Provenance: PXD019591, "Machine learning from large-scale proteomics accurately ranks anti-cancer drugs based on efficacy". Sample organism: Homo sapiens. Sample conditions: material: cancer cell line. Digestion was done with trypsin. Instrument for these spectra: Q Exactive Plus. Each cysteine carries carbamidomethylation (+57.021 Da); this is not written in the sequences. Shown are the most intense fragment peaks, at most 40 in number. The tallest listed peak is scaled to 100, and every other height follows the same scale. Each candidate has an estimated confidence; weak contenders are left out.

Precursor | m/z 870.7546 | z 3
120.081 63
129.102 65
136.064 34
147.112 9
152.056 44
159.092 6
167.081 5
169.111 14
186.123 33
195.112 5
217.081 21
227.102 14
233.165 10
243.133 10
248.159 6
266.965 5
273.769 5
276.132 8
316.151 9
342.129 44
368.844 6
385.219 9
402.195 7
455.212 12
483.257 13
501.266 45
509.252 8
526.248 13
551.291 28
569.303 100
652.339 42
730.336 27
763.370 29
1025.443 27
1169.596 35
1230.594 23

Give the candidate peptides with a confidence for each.
GKSEVPEDLAGFIELFQT(+79.97)PSHTK (confidence 90%) or GKSEVPEDLAGFIELFQTPS(+79.97)HTK (confidence 5%)

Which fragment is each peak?
y_5+ 569.303 | y_1-H2O+ 129.102 | immonium F 120.081 | b_5+ 501.266 | internal PED 342.129 | y_6-H3PO4+ 652.339 | y_10-H3PO4+ 1169.596 | b_2+ 186.123 | y_5-H2O+ 551.291 | y_8+ 1025.443 | b_12+ 1230.594 | internal SE 217.081 | internal PE 227.102 | b_5-H2O+ 483.257 | internal PEDLA 526.248 | internal EVPE 455.212 | internal IE 243.133 | internal SEV 316.151 | y_3+ 385.219 | y_1+ 147.112 | internal FQ 276.132 | b_4+ 402.195 | y_2+ 248.159